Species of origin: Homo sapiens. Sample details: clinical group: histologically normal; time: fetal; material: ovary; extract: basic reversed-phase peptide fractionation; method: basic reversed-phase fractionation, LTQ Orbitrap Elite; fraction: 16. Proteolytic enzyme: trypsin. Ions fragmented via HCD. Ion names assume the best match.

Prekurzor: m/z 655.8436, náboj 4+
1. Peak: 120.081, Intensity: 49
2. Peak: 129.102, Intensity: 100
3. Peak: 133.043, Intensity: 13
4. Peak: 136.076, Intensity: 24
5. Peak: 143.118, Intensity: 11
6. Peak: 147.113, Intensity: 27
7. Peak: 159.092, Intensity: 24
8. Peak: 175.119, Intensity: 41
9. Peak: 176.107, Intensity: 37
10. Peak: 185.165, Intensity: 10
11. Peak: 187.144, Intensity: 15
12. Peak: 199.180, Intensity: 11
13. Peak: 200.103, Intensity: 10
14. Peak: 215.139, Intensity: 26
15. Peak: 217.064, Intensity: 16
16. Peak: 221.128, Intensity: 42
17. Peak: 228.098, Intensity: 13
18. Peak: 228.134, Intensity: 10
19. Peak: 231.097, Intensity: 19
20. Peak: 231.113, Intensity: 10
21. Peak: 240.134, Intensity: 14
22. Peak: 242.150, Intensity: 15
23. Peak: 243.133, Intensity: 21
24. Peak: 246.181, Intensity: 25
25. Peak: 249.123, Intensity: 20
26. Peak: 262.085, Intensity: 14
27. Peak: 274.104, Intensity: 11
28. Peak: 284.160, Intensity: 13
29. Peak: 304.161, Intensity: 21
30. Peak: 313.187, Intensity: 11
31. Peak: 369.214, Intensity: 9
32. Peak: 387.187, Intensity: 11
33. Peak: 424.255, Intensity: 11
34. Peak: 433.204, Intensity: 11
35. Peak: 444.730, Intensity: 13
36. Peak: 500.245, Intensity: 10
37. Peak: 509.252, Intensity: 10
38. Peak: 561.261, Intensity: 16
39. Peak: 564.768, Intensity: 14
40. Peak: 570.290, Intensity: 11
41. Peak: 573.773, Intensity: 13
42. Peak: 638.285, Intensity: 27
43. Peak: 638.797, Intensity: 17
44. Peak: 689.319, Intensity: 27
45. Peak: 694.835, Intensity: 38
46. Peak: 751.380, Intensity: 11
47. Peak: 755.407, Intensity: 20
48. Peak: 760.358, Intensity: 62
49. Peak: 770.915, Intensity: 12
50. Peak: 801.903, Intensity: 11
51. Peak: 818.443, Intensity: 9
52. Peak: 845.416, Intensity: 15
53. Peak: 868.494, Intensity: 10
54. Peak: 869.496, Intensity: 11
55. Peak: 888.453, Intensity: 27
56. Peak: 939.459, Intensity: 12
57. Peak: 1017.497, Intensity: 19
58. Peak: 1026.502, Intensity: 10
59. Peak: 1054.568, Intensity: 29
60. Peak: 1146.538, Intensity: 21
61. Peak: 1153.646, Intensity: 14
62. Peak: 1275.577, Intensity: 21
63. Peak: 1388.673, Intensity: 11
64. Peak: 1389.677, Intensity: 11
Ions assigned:
imm(F)	120.08
y1	175.12
int TI-CO	187.14
int AQ	200.10
int TI	215.14
a2	221.13
int TE	231.10
b2-H2O	231.11
int QL	242.15
int EL	243.13
b2	249.12
y2	304.16
int AQL	313.19
int EEK	387.19
y3	433.20
y7++	444.73
y8-H2O++	500.25
y8++	509.25
y4	561.26
y9-H2O++	564.77
y9++	573.77
y5	689.32
y11++	694.84
y12++	751.38
y6	760.36
y13++	801.90
b7	818.44
y14++	845.42
y7	888.45
y8	1017.50
y9	1146.54
y10	1275.58
y11	1388.67
y11 isotope	1389.68
Shortlist:
* FTELKAQLSTILEEEKAQQEER [99%]
Elemental formula: C113H186N30O41 | Calculated monoisotopic mass: 2619.3392 Da | Explained intensity: 55% | Organism: Homo sapiens | Observed mass: 2619.345 Da